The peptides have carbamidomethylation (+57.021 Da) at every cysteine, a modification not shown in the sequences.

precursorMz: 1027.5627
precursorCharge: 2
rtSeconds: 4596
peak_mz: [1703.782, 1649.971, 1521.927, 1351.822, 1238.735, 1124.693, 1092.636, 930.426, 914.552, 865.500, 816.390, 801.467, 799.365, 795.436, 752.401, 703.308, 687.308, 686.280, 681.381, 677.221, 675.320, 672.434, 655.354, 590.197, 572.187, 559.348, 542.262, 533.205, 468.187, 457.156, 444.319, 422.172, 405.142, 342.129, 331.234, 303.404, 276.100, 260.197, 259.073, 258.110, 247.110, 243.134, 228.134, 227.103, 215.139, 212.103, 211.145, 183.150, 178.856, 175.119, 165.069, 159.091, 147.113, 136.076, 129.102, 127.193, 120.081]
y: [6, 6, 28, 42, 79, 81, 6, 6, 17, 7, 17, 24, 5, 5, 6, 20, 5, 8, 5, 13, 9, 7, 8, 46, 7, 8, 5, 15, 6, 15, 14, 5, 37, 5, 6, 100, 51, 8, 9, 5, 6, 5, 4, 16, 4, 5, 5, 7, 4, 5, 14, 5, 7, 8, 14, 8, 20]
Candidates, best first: {"M[Oxidation]QEQGLINPIIEIDLAIK": "99%"}
Mods: oxidation on M1; Chemical formula: C91H156N22O29S; Mass error: -1.0 ppm; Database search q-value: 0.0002; Measured neutral mass: 2053.111 Da; Order taken from the database: M1-Q2, G5-L6, P9-I10
Assignments:
y10	1124.693
y11	1238.735
b2	276.100
y12	1351.822
b3	405.142
y14	1521.927
y7	801.467
b6	703.308
b7	816.390
y8	914.552
b4	533.205
y1-H2O	129.102
y4	444.319
b2-NH3	259.073
y5	559.348
y2	260.197
b6-NH3	686.280
PI-CO internal	183.150
y1	147.113
y6	672.434
b8	930.426
y3	331.234
y15	1649.971
IE internal	243.134
PIIEID internal	681.381
PI internal	211.145
b7-NH3	799.365
b2-CH4SO	212.103
QE internal	258.110
IN internal	228.134
IE-CO internal	215.139

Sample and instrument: The digesting enzyme was trypsin. Frag. method: HCD.